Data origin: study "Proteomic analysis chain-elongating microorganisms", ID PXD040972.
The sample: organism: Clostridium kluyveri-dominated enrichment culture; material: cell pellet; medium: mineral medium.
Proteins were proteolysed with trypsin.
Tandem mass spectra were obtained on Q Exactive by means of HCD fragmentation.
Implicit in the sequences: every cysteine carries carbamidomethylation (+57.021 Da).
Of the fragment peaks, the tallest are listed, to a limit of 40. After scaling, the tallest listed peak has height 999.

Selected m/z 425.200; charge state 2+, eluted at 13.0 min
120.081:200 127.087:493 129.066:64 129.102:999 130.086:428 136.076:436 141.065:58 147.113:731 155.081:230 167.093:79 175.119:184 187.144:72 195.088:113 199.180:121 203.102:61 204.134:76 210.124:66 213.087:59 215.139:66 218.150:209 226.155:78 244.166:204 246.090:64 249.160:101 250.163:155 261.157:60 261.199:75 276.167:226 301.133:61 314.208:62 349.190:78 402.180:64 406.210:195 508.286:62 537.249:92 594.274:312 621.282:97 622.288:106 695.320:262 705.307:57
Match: GPTGMGMAK (0.99)
Modifications: none
Theoretical neutral mass: 848.3884 Da
Bond coverage: 7 of 8
Neutral mass: 848.385 Da
Annotated peaks: 127.087 = a2, 129.102 = y1-18, 130.086 = y1-17, 147.113 = y1, 155.081 = b2, 218.150 = y2, 246.090 = GMG internal, 349.190 = y3, 406.210 = y4, 537.249 = y5, 594.274 = y6, 695.320 = y7